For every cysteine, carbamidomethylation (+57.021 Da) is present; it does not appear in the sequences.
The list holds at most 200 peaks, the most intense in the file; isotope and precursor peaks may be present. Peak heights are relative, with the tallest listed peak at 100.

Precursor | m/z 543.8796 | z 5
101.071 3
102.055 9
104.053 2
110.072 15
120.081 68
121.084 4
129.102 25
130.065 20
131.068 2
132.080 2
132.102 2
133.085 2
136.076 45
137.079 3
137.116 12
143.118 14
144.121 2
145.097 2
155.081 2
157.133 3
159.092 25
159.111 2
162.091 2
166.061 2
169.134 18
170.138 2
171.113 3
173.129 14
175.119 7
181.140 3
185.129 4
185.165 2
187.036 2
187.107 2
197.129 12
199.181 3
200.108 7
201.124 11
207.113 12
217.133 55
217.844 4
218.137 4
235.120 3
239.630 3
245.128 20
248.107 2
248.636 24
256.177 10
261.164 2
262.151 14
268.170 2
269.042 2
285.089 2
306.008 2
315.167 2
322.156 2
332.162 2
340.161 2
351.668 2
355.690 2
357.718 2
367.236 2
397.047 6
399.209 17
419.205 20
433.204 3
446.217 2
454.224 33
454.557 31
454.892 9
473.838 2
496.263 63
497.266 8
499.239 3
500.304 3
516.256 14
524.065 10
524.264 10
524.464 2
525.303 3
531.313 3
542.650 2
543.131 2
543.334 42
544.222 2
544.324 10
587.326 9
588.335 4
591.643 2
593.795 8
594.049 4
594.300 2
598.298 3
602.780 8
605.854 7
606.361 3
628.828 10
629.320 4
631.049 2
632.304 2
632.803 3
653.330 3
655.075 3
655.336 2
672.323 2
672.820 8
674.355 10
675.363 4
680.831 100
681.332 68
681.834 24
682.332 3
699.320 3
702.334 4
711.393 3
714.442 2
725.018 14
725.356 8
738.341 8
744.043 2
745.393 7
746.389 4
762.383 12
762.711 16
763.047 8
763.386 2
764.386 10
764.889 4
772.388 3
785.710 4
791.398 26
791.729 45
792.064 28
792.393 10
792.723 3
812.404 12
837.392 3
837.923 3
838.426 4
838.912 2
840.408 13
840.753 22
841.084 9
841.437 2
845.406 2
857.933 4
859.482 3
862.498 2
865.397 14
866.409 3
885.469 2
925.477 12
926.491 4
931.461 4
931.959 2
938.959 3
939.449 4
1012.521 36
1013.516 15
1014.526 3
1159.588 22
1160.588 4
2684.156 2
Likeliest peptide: VPFSLLRGPSWDPFRDWYPHSR
Match confidence: 90%
Modifications: none
Explained intensity: 58%
Bond coverage: 12 of 21
Order not fixed by the main ion series: L5-W11, F14-D16, W17-Y18
Annotated peaks:
110.072  immonium H
120.081  immonium F
121.084  immonium F M+1
136.076  immonium Y
137.079  immonium Y M+1
155.081  int GP
159.092  immonium W
169.134  a2
170.138  a2 M+1
173.129  int SL-CO
175.119  y1
197.129  b2
200.108  y3 2+
201.124  int SL
235.120  int PH
239.630  y4-H2O 2+
245.128  y2-NH3
248.636  y4 2+
262.151  y2
332.162  int PFS
399.209  y3
419.205  int FRD
454.224  y10 3+
454.557  y10 3+ M+1
454.892  y10 3+ M+2
496.263  y4
497.266  y4 M+1
516.256  int DPFR
524.065  y21 5+
524.264  y21 5+ M+1
524.464  y21 5+ M+2
632.304  y9 2+
632.803  y9 2+ M+1
672.323  y10-NH3 2+
680.831  y10 2+
681.332  y10 2+ M+1
681.834  y10 2+ M+2
682.332  y10 2+ M+3
702.334  int PFRDW
738.341  y11 2+
762.383  y18 3+
762.711  y18 3+ M+1
763.047  y18 3+ M+2
763.386  y18 3+ M+3
791.398  y19 3+
791.729  y19 3+ M+1
792.064  y19 3+ M+2
792.393  y19 3+ M+3
840.408  y20 3+
845.406  y6
865.397  int PFRDWY

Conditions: Sample species: Homo sapiens. The protein sample was treated with trypsin for digestion. Fragmentation = HCD.